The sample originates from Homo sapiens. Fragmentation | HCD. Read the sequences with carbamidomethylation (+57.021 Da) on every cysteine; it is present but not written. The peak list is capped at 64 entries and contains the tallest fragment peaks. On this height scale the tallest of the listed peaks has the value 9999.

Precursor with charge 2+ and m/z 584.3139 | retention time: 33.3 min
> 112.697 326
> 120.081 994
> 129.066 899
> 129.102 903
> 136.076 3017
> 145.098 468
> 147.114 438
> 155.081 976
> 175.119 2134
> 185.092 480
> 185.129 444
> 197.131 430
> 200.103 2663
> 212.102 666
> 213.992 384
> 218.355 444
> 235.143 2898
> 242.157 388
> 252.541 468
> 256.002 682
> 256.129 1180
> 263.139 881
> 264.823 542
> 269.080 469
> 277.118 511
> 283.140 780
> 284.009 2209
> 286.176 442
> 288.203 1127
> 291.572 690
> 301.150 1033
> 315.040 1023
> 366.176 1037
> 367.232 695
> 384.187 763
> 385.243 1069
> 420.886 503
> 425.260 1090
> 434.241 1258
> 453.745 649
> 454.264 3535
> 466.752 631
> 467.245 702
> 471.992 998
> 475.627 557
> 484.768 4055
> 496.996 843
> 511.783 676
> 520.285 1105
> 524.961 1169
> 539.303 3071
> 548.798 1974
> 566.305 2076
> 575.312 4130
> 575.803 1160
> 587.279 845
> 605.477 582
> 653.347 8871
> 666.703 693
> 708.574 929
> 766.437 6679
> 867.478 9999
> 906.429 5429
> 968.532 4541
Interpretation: AGATTLNNHIR, probability 99%
Chemical formula: C48H82N18O16 | Share of listed intensity explained: 55% | Cleavages seen: 10 of 10 | Protein match: Putative histone-lysine N-methyltransferase PRDM6 (PRDM6, Q9NQX0) | Position in protein: 539-549 | Residues the ladder does not order: none
Fragment matches:
- y1, 175.119
- y2, 288.203
- y3, 425.260
- y4, 539.303
- y5, 653.347
- y6, 766.437
- y7, 867.478
- y7++, 434.241
- y8, 968.532
- y8++, 484.768
- y9++, 520.285
- y10++, 548.798
- b2, 129.066
- b3, 200.103
- b4, 301.150
- b4-H2O, 283.140
- b5-H2O, 384.187
- prec-H2O++, 575.312
- prec-NH3++, 575.803